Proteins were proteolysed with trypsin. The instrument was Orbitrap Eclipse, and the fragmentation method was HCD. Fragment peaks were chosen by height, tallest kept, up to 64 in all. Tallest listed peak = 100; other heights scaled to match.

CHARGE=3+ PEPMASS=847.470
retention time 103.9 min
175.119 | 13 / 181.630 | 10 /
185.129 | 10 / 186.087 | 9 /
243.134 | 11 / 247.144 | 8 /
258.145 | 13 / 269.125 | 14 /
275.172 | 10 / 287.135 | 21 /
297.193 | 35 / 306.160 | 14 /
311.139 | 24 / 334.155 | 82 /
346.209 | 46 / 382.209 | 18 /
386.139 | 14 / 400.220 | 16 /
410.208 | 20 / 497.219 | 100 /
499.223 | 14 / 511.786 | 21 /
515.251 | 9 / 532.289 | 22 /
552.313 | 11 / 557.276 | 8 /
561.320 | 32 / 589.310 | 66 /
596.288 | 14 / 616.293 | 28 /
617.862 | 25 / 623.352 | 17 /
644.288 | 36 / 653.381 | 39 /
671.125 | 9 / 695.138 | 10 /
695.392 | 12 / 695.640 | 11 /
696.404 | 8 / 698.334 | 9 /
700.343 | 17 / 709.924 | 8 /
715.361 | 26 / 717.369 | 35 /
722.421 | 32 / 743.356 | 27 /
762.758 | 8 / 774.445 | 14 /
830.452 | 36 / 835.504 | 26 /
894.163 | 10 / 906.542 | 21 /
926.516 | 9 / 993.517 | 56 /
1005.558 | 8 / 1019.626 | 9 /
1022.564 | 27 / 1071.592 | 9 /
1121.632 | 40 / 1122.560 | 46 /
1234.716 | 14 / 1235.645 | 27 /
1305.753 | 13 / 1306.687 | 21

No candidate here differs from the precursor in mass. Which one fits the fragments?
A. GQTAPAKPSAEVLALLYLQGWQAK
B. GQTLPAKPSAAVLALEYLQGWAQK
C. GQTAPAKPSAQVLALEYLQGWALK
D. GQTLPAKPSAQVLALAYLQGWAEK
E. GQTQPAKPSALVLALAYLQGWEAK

B fits best. The b and y ions that match come to 9 for A, 24 for B, 2 for C, 5 for D and 2 for E.

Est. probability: 99%
Fragment ions:
589.310 y5
993.517 y8
346.209 y3
1122.560 y9
1121.632 b12
653.381 b14^2+
830.452 y7
297.193 int(PAK)
717.369 y6
561.320 b12^2+
1235.645 y10
1022.564 b11
617.862 b13^2+
532.289 y4
1306.687 y11
511.786 b11^2+
287.135 b3
382.209 b4-18
700.343 y6-17
400.220 b4
774.445 b16^2+
269.125 b3-18
1234.716 b13
258.145 y2-17
1305.753 b14
243.134 int(LE)
552.313 b12-18^2+
275.172 y2
185.129 int(LA)
186.087 b2
709.924 b15^2+
696.404 b7